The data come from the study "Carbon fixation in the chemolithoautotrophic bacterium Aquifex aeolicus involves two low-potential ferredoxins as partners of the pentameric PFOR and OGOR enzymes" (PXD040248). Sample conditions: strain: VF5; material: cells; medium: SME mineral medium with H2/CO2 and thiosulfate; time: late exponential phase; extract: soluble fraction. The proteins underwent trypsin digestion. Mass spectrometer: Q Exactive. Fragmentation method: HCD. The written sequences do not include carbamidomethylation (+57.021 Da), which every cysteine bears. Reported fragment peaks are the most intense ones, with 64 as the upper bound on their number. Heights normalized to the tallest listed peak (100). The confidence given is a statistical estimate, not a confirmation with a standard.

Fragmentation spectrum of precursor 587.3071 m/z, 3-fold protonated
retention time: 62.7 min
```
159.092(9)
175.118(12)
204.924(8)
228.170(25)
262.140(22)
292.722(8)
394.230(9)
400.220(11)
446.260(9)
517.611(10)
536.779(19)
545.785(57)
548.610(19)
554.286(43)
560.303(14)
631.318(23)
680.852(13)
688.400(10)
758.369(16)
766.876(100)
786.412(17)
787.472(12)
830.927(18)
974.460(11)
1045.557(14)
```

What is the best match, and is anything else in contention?
VKGDVSEEEVKNALDK
Probability correct: 99%

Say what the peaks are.
mz,ion
228.170,b2
262.140,y2
400.220,b4
446.260,y4
554.286,y15(3+)
560.303,y5
631.318,y11(2+)
680.852,y12(2+)
688.400,y6
758.369,y14-NH3(2+)
766.876,y14(2+)
787.472,y7
830.927,y15(2+)
1045.557,y9